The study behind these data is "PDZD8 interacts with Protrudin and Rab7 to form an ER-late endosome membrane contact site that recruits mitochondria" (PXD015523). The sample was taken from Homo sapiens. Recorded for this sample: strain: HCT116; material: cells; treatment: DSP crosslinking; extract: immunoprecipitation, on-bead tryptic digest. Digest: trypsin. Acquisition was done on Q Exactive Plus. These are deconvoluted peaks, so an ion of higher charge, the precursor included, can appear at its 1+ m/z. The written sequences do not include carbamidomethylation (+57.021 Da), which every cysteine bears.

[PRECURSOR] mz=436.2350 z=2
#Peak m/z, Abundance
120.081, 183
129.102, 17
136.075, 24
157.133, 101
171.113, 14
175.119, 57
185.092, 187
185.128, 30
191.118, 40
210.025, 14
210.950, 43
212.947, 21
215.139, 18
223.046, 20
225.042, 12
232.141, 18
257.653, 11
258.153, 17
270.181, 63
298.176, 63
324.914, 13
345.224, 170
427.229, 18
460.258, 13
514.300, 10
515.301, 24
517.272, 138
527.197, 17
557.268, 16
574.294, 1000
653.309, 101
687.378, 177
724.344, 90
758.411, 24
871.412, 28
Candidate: [Acetyl]-AALGGDGLR [very strong]
PTMs: acetylation on the N-terminus
Formula: C36H62N12O13
Calculated monoisotopic mass: 870.4559 Da
Precursor error: -0.6 ppm
Intensity explained: 74%
Bonds covered: 6 of 8
Species: Homo sapiens
Neutral mass: 870.455 Da
Residues the ladder does not order: G5-D6, G7-L8
Fragment assignments: internal AL-CO (157.133); internal LG (171.113); y1+ (175.119); b2+ (185.092); internal AL (185.128); a3+ (270.181); b3+ (298.176); y3+ (345.224); prec-H2O++ (427.229); y5+ (517.272); y6-NH3+ (557.268); y6+ (574.294); y7+ (687.378); y8+ (758.411)